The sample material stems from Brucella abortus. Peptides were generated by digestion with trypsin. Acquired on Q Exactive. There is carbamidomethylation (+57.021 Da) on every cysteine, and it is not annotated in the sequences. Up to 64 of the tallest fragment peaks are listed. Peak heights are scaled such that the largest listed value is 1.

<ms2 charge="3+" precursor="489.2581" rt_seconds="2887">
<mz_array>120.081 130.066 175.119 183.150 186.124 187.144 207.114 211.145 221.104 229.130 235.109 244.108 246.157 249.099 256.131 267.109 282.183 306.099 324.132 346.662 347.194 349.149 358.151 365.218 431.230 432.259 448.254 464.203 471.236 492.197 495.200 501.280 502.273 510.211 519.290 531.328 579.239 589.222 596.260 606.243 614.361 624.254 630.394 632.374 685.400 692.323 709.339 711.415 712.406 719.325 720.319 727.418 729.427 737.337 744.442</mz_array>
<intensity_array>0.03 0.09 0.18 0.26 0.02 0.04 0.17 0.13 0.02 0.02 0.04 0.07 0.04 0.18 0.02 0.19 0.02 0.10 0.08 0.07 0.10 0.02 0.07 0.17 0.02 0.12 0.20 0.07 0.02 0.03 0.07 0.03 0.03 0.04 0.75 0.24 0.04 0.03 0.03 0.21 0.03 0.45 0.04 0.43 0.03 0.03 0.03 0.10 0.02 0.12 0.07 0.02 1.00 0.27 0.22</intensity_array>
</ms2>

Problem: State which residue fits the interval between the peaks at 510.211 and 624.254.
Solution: The interval measures 114.043 and matches asparagine (N), residue mass 114.043.

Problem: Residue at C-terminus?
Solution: Arginine [R].

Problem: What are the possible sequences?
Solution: EHGWNIPLATTAR (near certain)

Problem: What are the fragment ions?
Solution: 175.119: y1, 246.157: y2, 448.254: y4, 519.290: y5, 632.374: y6, 729.427: y7, 365.218: y7++, 267.109: b2, 324.132: b3, 510.211: b4, 624.254: b5, 737.337: b6, 229.130: y2-NH3, 431.230: y4-NH3, 501.280: y5-H2O, 614.361: y6-H2O, 711.415: y7-H2O, 712.406: y7-NH3, 249.099: b2-H2O, 492.197: b4-H2O, 606.243: b5-H2O, 719.325: b6-H2O, 720.319: b6-NH3, 596.260: a5, 709.339: a6, 183.150: internal-IP-CO, 211.145: internal-IP, 244.108: internal-GW, 282.183: internal-PLA, 358.151: internal-GWN, 471.236: internal-GWNI
Probably mixed in: SFNVVSLGR (2+), giving 235.109: b2, 349.149: b3, 432.259: y4, 531.328: y5, 630.394: y6, 744.442: y7